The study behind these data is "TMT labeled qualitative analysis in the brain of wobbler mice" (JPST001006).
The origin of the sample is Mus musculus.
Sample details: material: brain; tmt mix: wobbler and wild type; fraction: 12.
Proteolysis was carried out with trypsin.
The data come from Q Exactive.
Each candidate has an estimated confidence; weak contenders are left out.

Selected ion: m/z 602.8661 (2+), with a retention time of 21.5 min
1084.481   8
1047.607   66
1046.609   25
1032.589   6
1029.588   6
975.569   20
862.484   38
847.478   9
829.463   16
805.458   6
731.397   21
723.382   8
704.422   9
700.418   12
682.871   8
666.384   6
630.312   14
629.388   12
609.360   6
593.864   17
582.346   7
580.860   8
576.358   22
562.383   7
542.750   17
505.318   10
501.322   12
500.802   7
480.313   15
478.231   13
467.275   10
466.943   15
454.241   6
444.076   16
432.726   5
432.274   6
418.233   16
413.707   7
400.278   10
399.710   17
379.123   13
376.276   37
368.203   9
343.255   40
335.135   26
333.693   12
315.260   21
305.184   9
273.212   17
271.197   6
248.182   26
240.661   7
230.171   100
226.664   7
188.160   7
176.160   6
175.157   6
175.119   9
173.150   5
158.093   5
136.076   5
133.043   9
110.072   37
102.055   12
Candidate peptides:
1. [TMT6plex]-LGTQAEK[TMT6plex]: 0.99
PTMs: a TMT 6/10/11-plex tag on the N-terminus and a TMT 6/10/11-plex tag on K7
Calculated mass: 1203.7229 Da
Intensity explained: 39%
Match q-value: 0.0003
Labelled peaks: cleaved tag (230.171), b(1)+ (343.255), y(6)+ (862.484), y(1)+ (376.276), y(3)+ (576.358), a(1)+ (315.260), precursor-H2O++ (593.864), b(6)+ (829.463), b(3)+ (501.322), Imm-E (102.055), b(4)+ (629.388), b(5)+ (700.418), b(2)+ (400.278), y(2)+ (505.318), y(4)+ (704.422), y(5)+ (805.458)